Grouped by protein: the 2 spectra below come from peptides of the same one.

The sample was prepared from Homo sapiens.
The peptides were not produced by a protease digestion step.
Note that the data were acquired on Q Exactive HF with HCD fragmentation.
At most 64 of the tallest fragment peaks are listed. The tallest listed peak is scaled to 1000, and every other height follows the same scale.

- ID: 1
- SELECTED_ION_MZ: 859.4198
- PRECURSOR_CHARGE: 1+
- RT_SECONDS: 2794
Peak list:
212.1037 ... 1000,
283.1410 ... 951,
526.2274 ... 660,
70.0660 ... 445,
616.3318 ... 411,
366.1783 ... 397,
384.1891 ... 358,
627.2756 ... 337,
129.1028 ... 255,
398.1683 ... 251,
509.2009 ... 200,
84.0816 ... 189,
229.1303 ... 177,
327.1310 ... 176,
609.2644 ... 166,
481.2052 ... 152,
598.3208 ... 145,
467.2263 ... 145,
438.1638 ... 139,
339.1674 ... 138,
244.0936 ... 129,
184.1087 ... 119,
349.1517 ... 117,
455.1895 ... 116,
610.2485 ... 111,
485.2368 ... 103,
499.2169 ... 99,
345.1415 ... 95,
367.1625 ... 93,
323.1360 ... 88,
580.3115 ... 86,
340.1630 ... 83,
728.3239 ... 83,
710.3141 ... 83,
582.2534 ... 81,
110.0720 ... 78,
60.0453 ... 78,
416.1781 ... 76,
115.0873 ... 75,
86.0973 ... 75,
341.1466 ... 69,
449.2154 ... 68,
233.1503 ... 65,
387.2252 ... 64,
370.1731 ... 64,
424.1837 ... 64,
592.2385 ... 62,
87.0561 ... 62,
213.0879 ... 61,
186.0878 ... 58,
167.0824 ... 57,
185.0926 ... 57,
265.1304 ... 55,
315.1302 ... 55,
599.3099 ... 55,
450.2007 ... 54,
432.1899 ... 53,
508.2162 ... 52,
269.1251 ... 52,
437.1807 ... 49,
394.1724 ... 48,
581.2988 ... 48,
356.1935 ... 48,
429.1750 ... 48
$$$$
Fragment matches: 233.15 y2 +TL; 616.33 y6; 244.09 b3 +GAD; 341.15 b4 +P; 455.19 b5 +N; 526.23 b6 +A; 627.28 b7 +T; 728.32 b8 +T; 387.23 y4-H2O; 598.32 y6-H2O; 599.31 y6-NH3; 323.14 b4-H2O; 437.18 b5-H2O; 438.16 b5-NH3; 508.22 b6-H2O; 509.20 b6-NH3; 609.26 b7-H2O; 610.25 b7-NH3; 710.31 b8-H2O; 283.14 int. PNA; 327.13 int. DPN; 384.19 int. PNAT; 398.17 int. ADPN; 485.24 int. PNATT; 70.07 Imm-P; 86.10 Imm-L/I; 87.06 Imm-N
Candidate sequences:
- GADPNATTL, probability 0.99

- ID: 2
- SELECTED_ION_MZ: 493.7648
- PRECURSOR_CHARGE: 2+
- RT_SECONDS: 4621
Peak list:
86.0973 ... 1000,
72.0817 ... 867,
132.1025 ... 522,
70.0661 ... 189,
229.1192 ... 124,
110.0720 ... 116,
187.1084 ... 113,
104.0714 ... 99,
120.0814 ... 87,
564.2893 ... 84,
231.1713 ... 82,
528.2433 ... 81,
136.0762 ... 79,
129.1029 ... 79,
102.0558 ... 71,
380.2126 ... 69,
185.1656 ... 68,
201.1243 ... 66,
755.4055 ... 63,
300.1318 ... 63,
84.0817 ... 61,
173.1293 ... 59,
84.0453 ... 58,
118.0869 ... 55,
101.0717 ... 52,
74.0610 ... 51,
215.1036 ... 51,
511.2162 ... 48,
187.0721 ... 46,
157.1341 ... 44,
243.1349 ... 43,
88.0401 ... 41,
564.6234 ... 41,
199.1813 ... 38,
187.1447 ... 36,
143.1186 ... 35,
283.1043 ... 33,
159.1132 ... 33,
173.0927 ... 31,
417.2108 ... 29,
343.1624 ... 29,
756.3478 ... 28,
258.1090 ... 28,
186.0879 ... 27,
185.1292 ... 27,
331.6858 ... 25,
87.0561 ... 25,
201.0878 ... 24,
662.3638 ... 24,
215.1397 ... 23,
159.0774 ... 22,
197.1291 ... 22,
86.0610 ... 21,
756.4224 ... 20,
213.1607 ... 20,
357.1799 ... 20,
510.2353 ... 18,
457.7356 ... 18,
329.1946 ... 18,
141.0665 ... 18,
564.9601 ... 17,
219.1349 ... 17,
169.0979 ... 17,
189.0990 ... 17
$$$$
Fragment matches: 132.10 y1 +L; 231.17 y2 +V; 229.12 b2 +VE; 343.16 b3 +N; 528.24 b5 +GQ; 756.35 b7 +ID; 213.16 y2-H2O; 510.24 b5-H2O; 511.22 b5-NH3; 201.12 a2; 186.09 int. GQ; 187.11 int. DV-CO; 215.10 int. DV; 300.13 int. NGQ; 357.18 int. QID; 72.08 Imm-V; 84.05 Imm-E-H2O; 86.10 Imm-L/I; 87.06 Imm-N; 88.04 Imm-D; 101.07 Imm-Q; 102.06 Imm-E
Candidate sequences:
- VENGQIDVL, probability 0.99

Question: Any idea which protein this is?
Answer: Ankyrin repeat and SOCS box protein 3 (ASB3, Q9Y575).

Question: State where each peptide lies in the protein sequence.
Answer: GADPNATTL (102-110), VENGQIDVL (120-128).

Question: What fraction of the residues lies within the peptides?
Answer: 18 of 518 residues; coverage 3%.